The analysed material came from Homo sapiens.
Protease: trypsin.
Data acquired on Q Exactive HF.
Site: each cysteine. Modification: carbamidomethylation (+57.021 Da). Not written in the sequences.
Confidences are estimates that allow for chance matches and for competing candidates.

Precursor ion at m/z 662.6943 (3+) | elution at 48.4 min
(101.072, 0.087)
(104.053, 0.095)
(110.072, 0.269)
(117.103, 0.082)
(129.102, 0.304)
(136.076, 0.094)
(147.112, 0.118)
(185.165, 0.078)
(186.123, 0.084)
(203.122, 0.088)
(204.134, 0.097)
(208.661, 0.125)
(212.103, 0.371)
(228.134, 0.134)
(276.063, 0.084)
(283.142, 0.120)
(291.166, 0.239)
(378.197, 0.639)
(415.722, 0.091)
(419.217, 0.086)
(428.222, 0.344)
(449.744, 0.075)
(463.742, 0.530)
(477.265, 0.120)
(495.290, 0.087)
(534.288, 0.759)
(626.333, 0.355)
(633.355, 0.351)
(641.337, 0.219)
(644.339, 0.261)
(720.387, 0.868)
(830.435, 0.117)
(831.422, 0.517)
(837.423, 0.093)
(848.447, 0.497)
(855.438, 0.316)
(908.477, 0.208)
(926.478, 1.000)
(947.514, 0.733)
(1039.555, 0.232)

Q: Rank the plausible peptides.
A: EGVKVMPNAIVQSVGVSSGK
Posterior probability: 99%

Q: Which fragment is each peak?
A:
imm(Q): 101.072
imm(M): 104.053
y1-H2O: 129.102
y1: 147.112
y2-H2O: 186.123
y2: 204.134
int. PN: 212.103
int. VQ: 228.134
int. PNA: 283.142
y3: 291.166
y4: 378.197
y9-H2O++: 415.722
b8-H2O++: 419.217
b8++: 428.222
b9++: 463.742
y5: 477.265
b5-H2O: 495.290
y6: 534.288
b6-H2O: 626.333
y7: 633.355
b6: 644.339
y8: 720.387
y9-H2O: 830.435
y9-NH3: 831.422
b8-H2O: 837.423
y9: 848.447
b8: 855.438
b9: 926.478
y10: 947.514
b10: 1039.555

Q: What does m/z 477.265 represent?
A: The signal at m/z 477.265 corresponds to y5, namely the last 5 residues (VSSGK), charge 1+.

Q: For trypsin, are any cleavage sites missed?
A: The missed-cleavage count is 1, with no cut after K4.

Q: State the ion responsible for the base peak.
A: The signal at m/z 926.478 corresponds to b9, namely the first 9 residues (EGVKVMPNA), charge 1+.